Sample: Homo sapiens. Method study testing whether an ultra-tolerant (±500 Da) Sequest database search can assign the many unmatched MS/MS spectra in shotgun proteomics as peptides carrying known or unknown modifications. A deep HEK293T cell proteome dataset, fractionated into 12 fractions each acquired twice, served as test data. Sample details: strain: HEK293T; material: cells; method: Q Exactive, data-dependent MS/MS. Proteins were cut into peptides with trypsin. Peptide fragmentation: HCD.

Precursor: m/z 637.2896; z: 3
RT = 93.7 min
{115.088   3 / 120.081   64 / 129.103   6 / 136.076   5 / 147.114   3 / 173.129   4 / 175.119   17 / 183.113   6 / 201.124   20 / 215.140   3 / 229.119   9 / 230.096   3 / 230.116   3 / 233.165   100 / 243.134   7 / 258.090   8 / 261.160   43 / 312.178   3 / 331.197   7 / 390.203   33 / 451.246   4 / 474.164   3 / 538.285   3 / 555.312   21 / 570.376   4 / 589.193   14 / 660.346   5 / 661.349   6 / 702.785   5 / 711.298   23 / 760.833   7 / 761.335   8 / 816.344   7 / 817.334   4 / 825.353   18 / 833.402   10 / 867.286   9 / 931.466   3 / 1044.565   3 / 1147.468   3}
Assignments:
* 120.081 = Imm-F
* 136.076 = Imm-Y
* 175.119 = y1+
* 201.124 = EV-CO internal
* 215.140 = IE-CO internal
* 229.119 = EV internal
* 230.096 = PC(+57.02)-CO internal
* 233.165 = a2+
* 243.134 = IE internal
* 258.090 = PC(+57.02) internal
* 261.160 = b2+
* 390.203 = b3+
* 474.164 = PC(+57.02)SE internal
* 538.285 = y4-NH3+
* 555.312 = y4+
* 589.193 = PC(+57.02)SED internal
* 702.785 = y11-NH3++
* 711.298 = y11++
* 760.833 = y12++
* 761.335 = y12++ isotope
* 816.344 = y13-H2O++
* 825.353 = y13++
* 1147.468 = y9-NH3+
First choice: FIEVPC(+57.02)SEDYDSHRR
Chance of being right: 90%
Taxon: Homo sapiens
Order not fixed by the main ion series: F1-I2, P5-D11, S12-R14